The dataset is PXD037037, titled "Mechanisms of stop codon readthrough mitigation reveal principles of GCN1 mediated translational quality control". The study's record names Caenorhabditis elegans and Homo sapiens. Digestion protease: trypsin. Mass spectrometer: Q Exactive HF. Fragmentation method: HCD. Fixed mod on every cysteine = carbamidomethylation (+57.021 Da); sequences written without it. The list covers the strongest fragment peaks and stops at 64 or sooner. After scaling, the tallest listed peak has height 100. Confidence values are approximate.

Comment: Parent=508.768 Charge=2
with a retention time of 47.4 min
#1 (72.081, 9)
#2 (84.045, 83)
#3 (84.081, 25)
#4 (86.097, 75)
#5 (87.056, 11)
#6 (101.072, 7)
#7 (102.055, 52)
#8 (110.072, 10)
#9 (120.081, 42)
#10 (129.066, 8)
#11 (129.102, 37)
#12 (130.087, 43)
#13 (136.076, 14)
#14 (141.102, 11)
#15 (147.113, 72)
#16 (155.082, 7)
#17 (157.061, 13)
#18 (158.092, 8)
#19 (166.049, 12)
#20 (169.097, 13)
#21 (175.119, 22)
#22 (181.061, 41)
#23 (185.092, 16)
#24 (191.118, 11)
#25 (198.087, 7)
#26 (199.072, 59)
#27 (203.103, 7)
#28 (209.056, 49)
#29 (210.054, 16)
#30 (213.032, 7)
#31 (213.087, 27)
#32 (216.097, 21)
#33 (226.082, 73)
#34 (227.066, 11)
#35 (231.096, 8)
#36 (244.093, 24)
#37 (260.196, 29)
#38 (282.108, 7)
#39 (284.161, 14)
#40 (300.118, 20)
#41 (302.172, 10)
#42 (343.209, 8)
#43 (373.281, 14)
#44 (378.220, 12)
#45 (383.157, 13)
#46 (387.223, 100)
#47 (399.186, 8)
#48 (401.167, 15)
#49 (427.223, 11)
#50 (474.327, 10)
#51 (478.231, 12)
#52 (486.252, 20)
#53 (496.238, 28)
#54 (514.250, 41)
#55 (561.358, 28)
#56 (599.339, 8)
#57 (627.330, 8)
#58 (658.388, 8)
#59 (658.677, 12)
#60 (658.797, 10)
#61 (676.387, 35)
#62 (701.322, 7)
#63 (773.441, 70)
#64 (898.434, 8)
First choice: ENPDSTLIK, secure
Explained intensity: 65%
Protein: Probable sodium/potassium-transporting ATPase subunit beta-3 (nkb-3, Q9XUY5)
Protein positions: 103-111
Organism: Caenorhabditis elegans
Precursor neutral mass: 1015.521 Da
Peak identities: {"387.223": "y7 2+", "84.045": "immonium E-H2O", "86.097": "immonium L/I", "226.082": "b2-H2O", "147.113": "y1", "773.441": "y7", "102.055": "a1", "130.087": "y1-NH3", "514.250": "PDSTL internal", "129.102": "y1-H2O", "676.387": "y6", "260.196": "y2", "561.358": "y5", "213.087": "PD internal", "84.081": "immonium K-NH3", "244.093": "b2", "216.097": "a2", "300.118": "PDS internal", "185.092": "PD-CO internal", "401.167": "PDST internal", "284.161": "STL-H2O internal", "373.281": "y3", "378.220": "y7-H2O 2+", "227.066": "b2-NH3", "87.056": "immonium N", "474.327": "y4", "302.172": "STL internal", "627.330": "PDSTLI internal", "282.108": "PDS-H2O internal"}